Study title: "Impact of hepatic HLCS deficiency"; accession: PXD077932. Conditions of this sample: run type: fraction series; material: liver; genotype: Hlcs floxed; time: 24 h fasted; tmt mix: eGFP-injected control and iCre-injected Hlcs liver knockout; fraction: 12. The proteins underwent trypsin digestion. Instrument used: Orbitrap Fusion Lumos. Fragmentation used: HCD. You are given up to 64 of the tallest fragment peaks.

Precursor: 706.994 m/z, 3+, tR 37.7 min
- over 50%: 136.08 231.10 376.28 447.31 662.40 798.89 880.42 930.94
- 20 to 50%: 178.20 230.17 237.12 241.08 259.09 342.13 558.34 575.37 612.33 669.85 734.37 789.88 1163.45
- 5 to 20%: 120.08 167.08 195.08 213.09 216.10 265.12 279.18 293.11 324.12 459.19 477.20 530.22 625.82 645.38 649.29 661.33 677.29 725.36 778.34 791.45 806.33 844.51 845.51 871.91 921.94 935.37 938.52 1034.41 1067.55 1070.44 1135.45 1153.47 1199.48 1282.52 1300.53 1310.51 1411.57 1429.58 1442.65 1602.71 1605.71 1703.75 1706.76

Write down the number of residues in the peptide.
Number of residues: 15.

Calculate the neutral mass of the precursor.
By the relation M = (m/z − 1.00728) × 3, M is 2117.960 Da.

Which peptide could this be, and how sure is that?
#1 EETYEEDREFESQAK[TMT6plex] (confidence 0.99)

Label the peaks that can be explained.
y2 447.31; imm Y 136.08; y11++ 798.89; y1 376.28; y4 662.40; y13++ 930.94; y12++ 880.42; a2 231.10; y10++ 734.37; cleaved tag 230.17; internal TY-CO 237.12; y9++ 669.85; b2-H2O 241.08; b2 259.09; y8++ 612.33; y11-H2O++ 789.88; y3-NH3 558.34; b3-H2O 342.13; y3 575.37; b9-H2O 1163.45; y5 791.45; imm F 120.08; y6 938.52; y10-H2O++ 725.36; y7 1067.55; y13-H2O++ 921.94; internal TY 265.12; b8-H2O 1034.41; y12-NH3++ 871.91; internal SQ 216.10; internal YE 293.11; y9-NH3++ 661.33; internal EEDR 530.22; b10-H2O 1310.51; y4-NH3 645.38

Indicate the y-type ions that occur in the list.
y1, y2, y3, y4, y5, y6, y7, y8, y9, y10, y11, y12 and y13.